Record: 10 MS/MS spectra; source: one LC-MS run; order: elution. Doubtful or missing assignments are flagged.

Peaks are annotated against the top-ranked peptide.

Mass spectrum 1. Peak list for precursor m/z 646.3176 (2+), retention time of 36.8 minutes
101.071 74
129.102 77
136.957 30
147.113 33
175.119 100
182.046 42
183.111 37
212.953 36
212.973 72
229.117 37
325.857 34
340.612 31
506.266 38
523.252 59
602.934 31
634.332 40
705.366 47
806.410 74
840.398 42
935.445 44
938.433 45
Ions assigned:
* 175.119 = y1 +R
* 506.266 = y3 +W[Dioxidation]L
* 634.332 = y4 +Q
* 705.366 = y5 +A
* 806.410 = y6 +T
* 935.445 = y7 +E
* 229.117 = b2 +LD
* 523.252 = y8-H2O++
* 101.071 = imm Q
Putative IDs:
1. LDQETAQW[Dioxidation]LR (85%)

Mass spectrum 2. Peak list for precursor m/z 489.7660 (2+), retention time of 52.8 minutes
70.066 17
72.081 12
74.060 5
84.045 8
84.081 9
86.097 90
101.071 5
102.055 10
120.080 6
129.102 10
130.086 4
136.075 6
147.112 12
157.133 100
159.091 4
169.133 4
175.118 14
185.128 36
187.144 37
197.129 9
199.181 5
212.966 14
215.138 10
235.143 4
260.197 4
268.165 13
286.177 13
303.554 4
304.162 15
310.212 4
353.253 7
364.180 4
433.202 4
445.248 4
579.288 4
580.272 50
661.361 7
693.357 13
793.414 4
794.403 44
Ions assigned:
* 175.118 = y1 +R
* 304.162 = y2 +E
* 433.202 = y3 +Q[Deamidated]
* 580.272 = y4 +F
* 693.357 = y5 +I
* 794.403 = y6 +T
* 185.128 = b2 +AI
* 286.177 = b3 +T
* 445.248 = y7-H2O++
* 268.165 = b3-H2O
* 157.133 = a2
* 187.144 = int. IT-CO
* 197.129 = int. IT-H2O
* 215.138 = int. IT
* 74.060 = imm T
* 84.045 = imm E-H2O
* 86.097 = imm L/I
* 102.055 = imm E
* 120.080 = imm F
Putative IDs:
1. AITIFQ[Deamidated]ER (99%)

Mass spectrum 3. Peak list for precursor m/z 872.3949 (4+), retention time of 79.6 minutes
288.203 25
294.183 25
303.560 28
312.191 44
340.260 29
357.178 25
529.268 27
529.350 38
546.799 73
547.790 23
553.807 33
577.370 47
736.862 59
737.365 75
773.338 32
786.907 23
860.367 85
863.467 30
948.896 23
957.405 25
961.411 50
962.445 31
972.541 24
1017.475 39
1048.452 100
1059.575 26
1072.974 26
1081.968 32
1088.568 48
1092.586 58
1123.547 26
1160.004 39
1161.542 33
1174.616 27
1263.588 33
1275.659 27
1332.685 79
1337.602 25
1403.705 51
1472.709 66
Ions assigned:
* 529.268 = y5
* 773.338 = y7 +ED
* 860.367 = y8 +S
* 961.411 = y9 +T
* 1048.452 = y10 +S
* 1161.542 = y11 +I
* 1472.709 = y14 +PIT
* 736.862 = y14++
* 312.191 = int. PIT
* 737.365 = y14++ M+1
Putative IDs:
1. FC[Propionamide]ASGPYVGEDC[Propionamide]PQWMVPITISTSEDSSHAK isolated at M+2 (60%)

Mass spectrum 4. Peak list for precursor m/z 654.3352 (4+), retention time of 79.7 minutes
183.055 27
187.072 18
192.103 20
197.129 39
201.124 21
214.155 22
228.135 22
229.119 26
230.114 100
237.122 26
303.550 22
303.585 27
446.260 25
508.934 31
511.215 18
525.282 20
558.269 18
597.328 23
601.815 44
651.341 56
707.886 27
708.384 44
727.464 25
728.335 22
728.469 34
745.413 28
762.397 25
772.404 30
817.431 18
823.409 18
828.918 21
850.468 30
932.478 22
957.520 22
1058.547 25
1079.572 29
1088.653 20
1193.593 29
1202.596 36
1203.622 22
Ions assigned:
* 850.468 = y7
* 1058.547 = y9 +AH
* 1202.596 = y11 +GS
* 601.815 = y11++
* 651.341 = y12++ +V
* 707.886 = y13++ +I
* 772.404 = y14++ +E
* 728.335 = b7
* 511.215 = b5-NH3
* 823.409 = b8-H2O
* 214.155 = a2
* 708.384 = y13++ M+1
Putative IDs:
1. QLGDNEAITQEIVGSAHLENYALK isolated at M+1 (90%)

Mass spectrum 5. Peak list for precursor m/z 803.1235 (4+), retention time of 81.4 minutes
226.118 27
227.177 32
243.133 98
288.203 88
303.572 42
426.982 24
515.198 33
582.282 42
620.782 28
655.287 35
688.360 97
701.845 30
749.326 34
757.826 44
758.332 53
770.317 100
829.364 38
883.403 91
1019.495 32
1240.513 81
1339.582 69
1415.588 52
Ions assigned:
* 655.287 = y5
* 770.317 = y6 +D
* 883.403 = y7 +L
* 1415.588 = y12
* 757.826 = y13++ +V
* 582.282 = b7
* 1240.513 = b13
* 1339.582 = b14 +V
* 749.326 = y13-NH3++
* 226.118 = int. GPA
* 243.133 = int. LE
* 758.332 = y13++ M+1
Putative IDs:
1. GGPADLAGLEDEDVIIEVN[Deamidated]GVNM[Oxidation]LDESYEK isolated at M+1 (80%)
2. GGPADLAGLEDEDVIIEVNGVN[Deamidated]M[Oxidation]LDESYEK isolated at M+1 (5%)

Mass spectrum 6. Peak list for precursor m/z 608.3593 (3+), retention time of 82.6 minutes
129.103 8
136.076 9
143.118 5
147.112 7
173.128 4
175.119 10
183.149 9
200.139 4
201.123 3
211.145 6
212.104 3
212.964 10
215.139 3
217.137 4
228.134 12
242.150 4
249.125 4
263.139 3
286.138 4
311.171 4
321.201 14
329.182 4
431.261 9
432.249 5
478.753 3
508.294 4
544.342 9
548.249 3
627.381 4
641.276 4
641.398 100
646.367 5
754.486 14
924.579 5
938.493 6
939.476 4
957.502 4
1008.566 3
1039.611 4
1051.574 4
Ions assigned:
* 175.119 = y1 +R
* 431.261 = y3 +E[Methyl]I
* 544.342 = y4 +L
* 641.398 = y5 +P
* 321.201 = y5++
* 754.486 = y6 +I
* 924.579 = y8 +GL
* 1039.611 = y9 +D
* 228.134 = b2 +VQ
* 329.182 = b3 +T
* 311.171 = b3-H2O
* 938.493 = b9-H2O
* 939.476 = b9-NH3
* 1051.574 = b10-H2O
* 200.139 = a2
* 183.149 = int. IP-CO
* 211.145 = int. IP
* 215.139 = int. TL
* 242.150 = int. LQ
* 286.138 = int. DGL
Putative IDs:
1. VQTLTLQDGLIPLE[Methyl]IR (90%)

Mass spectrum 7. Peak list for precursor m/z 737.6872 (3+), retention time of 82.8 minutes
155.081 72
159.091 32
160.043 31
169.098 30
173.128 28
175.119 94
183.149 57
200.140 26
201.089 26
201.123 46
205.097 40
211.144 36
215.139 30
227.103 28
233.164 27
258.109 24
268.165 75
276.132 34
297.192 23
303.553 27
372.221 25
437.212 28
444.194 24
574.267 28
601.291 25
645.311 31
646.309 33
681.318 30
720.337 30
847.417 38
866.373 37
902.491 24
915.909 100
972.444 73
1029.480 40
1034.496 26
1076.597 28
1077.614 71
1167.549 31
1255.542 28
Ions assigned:
* 175.119 = y1 +R
* 437.212 = y3 +FD
* 574.267 = y4 +H
* 645.311 = y5 +A
* 866.373 = y14++
* 915.909 = y15++ +V
* 972.444 = y16++ +L
* 155.081 = b2 +GP
* 268.165 = b3 +L
* 444.194 = y7-H2O++
Putative IDs:
1. GPLLVQDVVFTDEMAHFDR with a sodium ion in place of a proton (+21.982 Da); the site is not settled (40%)

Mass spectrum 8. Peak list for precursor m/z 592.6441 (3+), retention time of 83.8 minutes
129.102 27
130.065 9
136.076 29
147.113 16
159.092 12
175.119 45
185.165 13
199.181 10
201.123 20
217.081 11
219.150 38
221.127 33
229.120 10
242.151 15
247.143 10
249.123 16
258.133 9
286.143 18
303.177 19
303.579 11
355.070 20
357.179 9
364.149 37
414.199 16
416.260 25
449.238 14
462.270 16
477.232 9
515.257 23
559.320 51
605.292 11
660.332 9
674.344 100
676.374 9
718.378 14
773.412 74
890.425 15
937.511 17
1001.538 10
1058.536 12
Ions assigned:
* 175.119 = y1 +R
* 303.177 = y2 +Q
* 416.260 = y3 +I
* 559.320 = y4 +E[Methyl]
* 674.344 = y5 +D
* 773.412 = y6 +V
* 1058.536 = y9 +GDI
* 249.123 = b2 +TF
* 364.149 = b3 +D
* 477.232 = b4 +I
* 605.292 = b5 +Q
* 718.378 = b6 +L
* 890.425 = b8 +GD
* 221.127 = a2
* 449.238 = a4
* 201.123 = int. DI-CO
* 229.120 = int. DI
* 242.151 = int. IQ
* 357.179 = int. DIQ
* 414.199 = int. QLGD
Putative IDs:
1. TFDIQLGDIVDE[Methyl]IQR (90%)

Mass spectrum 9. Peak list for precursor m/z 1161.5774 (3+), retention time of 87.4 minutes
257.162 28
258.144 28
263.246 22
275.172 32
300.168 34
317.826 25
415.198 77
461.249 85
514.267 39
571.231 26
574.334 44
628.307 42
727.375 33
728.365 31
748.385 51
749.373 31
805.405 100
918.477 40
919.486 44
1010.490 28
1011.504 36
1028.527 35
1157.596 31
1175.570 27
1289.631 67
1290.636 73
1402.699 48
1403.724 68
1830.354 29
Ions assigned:
* 275.172 = y2 +QK
* 461.249 = y3 +W
* 574.334 = y4 +L
* 748.385 = y5 +C[Propionamide]
* 805.405 = y6 +G
* 918.477 = y7 +L
* 1289.631 = y10 +DQQ
* 1402.699 = y11 +L
* 300.168 = b2 +IW
* 415.198 = b3 +D
* 514.267 = b4 +V
* 628.307 = b5 +N
* 727.375 = b6 +V
* 257.162 = y2-H2O
* 258.144 = y2-NH3
* 1157.596 = y9-NH3
* 1010.490 = b9-NH3
* 919.486 = y7 M+1
* 1290.636 = y10 M+1
Putative IDs:
1. IWDVNVNSVVNTFTMGSNVLDQQLGC[Propionamide]LWQK isolated at M+3 (80%)
2. IWDVNVN[Deamidated]SVVNTFTMGSNVLDQQLGC[Propionamide]LWQK isolated at M+2 (5%)
A deamidated peptide is hard to tell from a heavier isotope of the unmodified one.

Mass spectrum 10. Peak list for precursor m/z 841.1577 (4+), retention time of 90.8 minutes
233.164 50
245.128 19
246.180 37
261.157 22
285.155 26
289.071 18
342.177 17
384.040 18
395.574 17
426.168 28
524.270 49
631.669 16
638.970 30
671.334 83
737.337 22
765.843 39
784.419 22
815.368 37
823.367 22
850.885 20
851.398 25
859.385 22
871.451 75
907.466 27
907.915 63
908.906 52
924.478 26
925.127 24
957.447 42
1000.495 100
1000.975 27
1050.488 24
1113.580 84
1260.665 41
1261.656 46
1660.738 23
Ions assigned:
* 246.180 = y2 +VK
* 524.270 = y4 +YD
* 671.334 = y5 +F
* 784.419 = y6 +L
* 871.451 = y7 +S
* 1000.495 = y8 +E
* 1113.580 = y9 +L
* 1260.665 = y10 +F
* 1261.656 = y22++
* 1050.488 = b19++
* 233.164 = int. FL-CO
* 245.128 = int. PF
* 261.157 = int. FL
* 285.155 = int. VAN
* 342.177 = int. GVAN
Putative IDs:
1. ADPFYDEQENHSLIGVANVFLESLFYDVK isolated at M+2 (80%)
2. ADPFYDEQEN[Deamidated]HSLIGVANVFLESLFYDVK isolated at M+1 (5%)
A deamidated peptide is hard to tell from a heavier isotope of the unmodified one.

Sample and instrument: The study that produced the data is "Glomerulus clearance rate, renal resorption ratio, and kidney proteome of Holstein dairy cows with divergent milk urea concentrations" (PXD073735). In terms of species, the sample is from Bos taurus. Proteolysis: trypsin. The spectra were recorded on Q Exactive HF.